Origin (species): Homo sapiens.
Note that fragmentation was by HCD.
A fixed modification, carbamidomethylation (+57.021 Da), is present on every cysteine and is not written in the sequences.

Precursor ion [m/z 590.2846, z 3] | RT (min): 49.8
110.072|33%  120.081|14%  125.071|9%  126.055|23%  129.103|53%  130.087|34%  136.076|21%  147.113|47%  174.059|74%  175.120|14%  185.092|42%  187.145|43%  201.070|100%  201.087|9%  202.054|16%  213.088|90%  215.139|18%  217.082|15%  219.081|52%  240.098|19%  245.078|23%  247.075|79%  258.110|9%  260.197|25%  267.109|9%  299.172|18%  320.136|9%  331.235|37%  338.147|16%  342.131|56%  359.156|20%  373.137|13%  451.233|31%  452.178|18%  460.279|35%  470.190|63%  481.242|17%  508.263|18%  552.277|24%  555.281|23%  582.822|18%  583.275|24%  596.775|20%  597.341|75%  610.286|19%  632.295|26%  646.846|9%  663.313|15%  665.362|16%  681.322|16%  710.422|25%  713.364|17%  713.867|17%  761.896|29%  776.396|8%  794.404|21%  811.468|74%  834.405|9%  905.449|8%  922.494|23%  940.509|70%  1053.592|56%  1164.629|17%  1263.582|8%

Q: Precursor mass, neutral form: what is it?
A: With 1.00728 as the proton mass, (m/z − 1.00728) × 3 = 1767.832 Da.

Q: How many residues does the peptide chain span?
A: Number of residues: 15.

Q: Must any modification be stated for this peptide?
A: None.

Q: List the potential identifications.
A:
  MDPDEQLETLHEALK, very strong

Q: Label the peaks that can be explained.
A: 147.113 = y1 | 260.197 = y2 | 331.235 = y3 | 460.279 = y4 | 597.341 = y5 | 299.172 = y5++ | 710.422 = y6 | 811.468 = y7 | 940.509 = y8 | 1053.592 = y9 | 713.364 = y12++ | 761.896 = y13++ | 508.263 = y13+++ | 247.075 = b2 | 129.103 = y1-H2O | 130.087 = y1-NH3 | 922.494 = y8-H2O | 1164.629 = y10-NH3 | 582.822 = y10-NH3++ | 646.846 = y11-H2O++ | 219.081 = a2 | 185.092 = int(DP-CO) | 187.145 = int(TL-CO) | 201.087 = int(EA) | 213.088 = int(DP) | 215.139 = int(TL) | 217.082 = int(DE-CO) | 240.098 = int(EQ-H2O) | 245.078 = int(DE) | 258.110 = int(EQ) | 267.109 = int(HE) | 320.136 = int(HEA-H2O) | 338.147 = int(HEA) | 342.131 = int(PDE) | 373.137 = int(DEQ) | 451.233 = int(LHEA) | 470.190 = int(PDEQ) | 481.242 = int(ETLH) | 583.275 = int(PDEQL) | 110.072 = immonium H | 713.867 = y12++ 13C